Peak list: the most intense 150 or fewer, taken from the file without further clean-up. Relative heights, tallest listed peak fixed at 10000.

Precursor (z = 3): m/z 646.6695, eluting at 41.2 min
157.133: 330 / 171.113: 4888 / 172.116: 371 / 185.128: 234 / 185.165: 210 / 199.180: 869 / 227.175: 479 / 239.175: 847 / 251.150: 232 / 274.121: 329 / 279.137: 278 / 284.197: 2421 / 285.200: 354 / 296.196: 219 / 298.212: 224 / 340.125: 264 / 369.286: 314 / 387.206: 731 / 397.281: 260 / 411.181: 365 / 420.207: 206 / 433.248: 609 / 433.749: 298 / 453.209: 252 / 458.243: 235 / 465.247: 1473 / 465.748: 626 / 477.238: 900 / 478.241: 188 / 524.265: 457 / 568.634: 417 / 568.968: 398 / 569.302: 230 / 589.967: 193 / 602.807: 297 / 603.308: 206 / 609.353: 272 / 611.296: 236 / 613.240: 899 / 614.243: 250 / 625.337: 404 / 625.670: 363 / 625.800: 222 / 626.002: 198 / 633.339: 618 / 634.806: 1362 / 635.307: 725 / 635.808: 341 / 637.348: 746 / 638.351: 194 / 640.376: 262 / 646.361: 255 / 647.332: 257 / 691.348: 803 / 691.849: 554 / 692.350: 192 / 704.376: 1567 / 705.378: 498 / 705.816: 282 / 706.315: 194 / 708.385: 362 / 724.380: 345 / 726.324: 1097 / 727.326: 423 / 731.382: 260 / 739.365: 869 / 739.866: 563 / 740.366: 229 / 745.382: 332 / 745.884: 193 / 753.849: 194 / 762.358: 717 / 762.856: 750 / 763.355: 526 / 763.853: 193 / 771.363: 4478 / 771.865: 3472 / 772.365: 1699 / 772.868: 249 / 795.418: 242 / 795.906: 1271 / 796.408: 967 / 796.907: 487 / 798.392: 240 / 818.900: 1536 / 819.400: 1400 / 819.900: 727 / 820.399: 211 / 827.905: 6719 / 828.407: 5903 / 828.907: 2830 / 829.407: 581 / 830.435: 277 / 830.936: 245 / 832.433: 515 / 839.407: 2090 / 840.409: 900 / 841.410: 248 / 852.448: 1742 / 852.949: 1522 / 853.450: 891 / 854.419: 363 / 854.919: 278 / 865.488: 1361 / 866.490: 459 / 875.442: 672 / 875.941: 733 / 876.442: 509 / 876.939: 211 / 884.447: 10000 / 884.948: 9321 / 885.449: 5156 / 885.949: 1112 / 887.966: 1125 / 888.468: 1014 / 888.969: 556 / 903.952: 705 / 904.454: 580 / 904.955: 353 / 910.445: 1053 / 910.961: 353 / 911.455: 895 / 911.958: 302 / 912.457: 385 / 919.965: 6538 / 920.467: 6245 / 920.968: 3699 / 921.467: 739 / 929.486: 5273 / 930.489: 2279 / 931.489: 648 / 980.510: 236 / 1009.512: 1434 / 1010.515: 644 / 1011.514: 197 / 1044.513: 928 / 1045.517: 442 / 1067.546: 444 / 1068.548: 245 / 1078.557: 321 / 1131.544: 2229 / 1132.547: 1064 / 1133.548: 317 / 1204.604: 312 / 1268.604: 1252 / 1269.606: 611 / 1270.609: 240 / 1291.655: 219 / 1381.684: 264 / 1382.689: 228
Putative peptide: VALLC(+57.02)LHSDPQARPTM(+15.99)L
ID confidence: 0.99
Lower-ranked matches: none
Modified residues: carbamidomethylation on C5 and oxidation on M16
Chemical formula: C83H140N24O25S2
Calculated mass: 1936.9863 Da
Precursor mass error: +0.2 ppm
Share of listed intensity explained: 89%
Bonds covered: 15 of 16
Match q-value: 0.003
Cleavage: one end was not made by the enzyme
Residues the ladder does not order: P14-T15
Fragment annotation: 279.137 (y2+ +M(+15.99)L); 477.238 (y4+ +PT); 633.339 (y5+ +R); 704.376 (y6+ +A); 832.433 (y7+ +Q); 929.486 (y8+ +P); 465.247 (y8++); 1044.513 (y9+ +D); 1131.544 (y10+ +S); 1268.604 (y11+ +H); 634.806 (y11++); 1381.684 (y12+ +L); 691.348 (y12++); 771.363 (y13++ +C(+57.02)); 827.905 (y14++ +L); 884.447 (y15++ +L); 589.967 (y15+++); 919.965 (y16++ +A); 171.113 (b2+ +VA); 284.197 (b3+ +L); 397.281 (b4+ +L); 1009.512 (b9+); 731.382 (b13++); 830.435 (b15++ +PT); 903.952 (b16++ +M(+15.99)); 640.376 (y6-CH4SO+); 865.488 (y8-CH4SO+); 433.248 (y8-CH4SO++); 980.510 (y9-CH4SO+); 1067.546 (y10-CH4SO+); 1204.604 (y11-CH4SO+); 602.807 (y11-CH4SO++); 625.800 (y11-H2O++); 739.365 (y13-CH4SO++); 762.358 (y13-H2O++); 762.856 (y13-NH3++); 795.906 (y14-CH4SO++); 818.900 (y14-H2O++); 852.448 (y15-CH4SO++); 875.442 (y15-H2O++); 887.966 (y16-CH4SO++); 910.961 (y16-H2O++); 369.286 (a4+); 625.337 (precursor-CH4SO+++); 157.133 (int AL-CO); 185.128 (int AL); 199.180 (int LL-CO); 227.175 (int LL); 251.150 (int LH); 274.121 (int LC(+57.02)); 298.212 (int ALL); 340.125 (int HSD); 387.206 (int LLC(+57.02)); 411.181 (int C(+57.02)LH); 453.209 (int LHSD); 458.243 (int ALLC(+57.02)); 524.265 (int LC(+57.02)LH); 172.116 (b2+ M+1); 285.200 (b3+ M+1); 433.749 (y8-CH4SO++ M+1); 465.748 (y8++ M+1); 478.241 (y4+ M+1); 603.308 (y11-CH4SO++ M+1); 625.670 (precursor-CH4SO+++ M+1); 626.002 (precursor-CH4SO+++ M+2); 635.307 (y11++ M+1); 635.808 (y11++ M+2); 691.849 (y12++ M+1); 692.350 (y12++ M+2); 705.378 (y6+ M+1); 739.866 (y13-CH4SO++ M+1); 740.366 (y13-CH4SO++ M+2); 763.355 (y13-NH3++ M+1); 763.853 (y13-NH3++ M+2); 771.865 (y13++ M+1); 772.365 (y13++ M+2); 772.868 (y13++ M+3); 796.408 (y14-CH4SO++ M+1); 796.907 (y14-CH4SO++ M+2); 819.400 (y14-H2O++ M+1); 819.900 (y14-H2O++ M+2); 820.399 (y14-H2O++ M+3); 828.407 (y14++ M+1); 828.907 (y14++ M+2); 829.407 (y14++ M+3); 830.936 (b15++ M+1); 852.949 (y15-CH4SO++ M+1); 853.450 (y15-CH4SO++ M+2); 866.490 (y8-CH4SO+ M+1); 875.941 (y15-H2O++ M+1); 876.442 (y15-H2O++ M+2); 876.939 (y15-H2O++ M+3); 884.948 (y15++ M+1); 885.449 (y15++ M+2); 885.949 (y15++ M+3); 888.468 (y16-CH4SO++ M+1); 888.969 (y16-CH4SO++ M+2); 904.454 (b16++ M+1); 904.955 (b16++ M+2); 920.467 (y16++ M+1); 920.968 (y16++ M+2); 921.467 (y16++ M+3); 930.489 (y8+ M+1); 931.489 (y8+ M+2); 1010.515 (b9+ M+1); 1011.514 (b9+ M+2); 1045.517 (y9+ M+1); 1068.548 (y10-CH4SO+ M+1); 1132.547 (y10+ M+1); 1133.548 (y10+ M+2); 1269.606 (y11+ M+1); 1270.609 (y11+ M+2); 1382.689 (y12+ M+1)

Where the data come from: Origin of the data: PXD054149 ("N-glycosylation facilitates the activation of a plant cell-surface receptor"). Source species: Arabidopsis thaliana. Sample conditions: material: seedlings, MIK2-HA gel band; genotype: 35S::MIK2-HA overexpression; time: 2 weeks; medium: 1/2 MS plates; extract: anti-HA immunoprecipitation, in-gel trypsin digest. For digestion, trypsin was used. MS2 spectra: HCD, acquired on Orbitrap Fusion Lumos.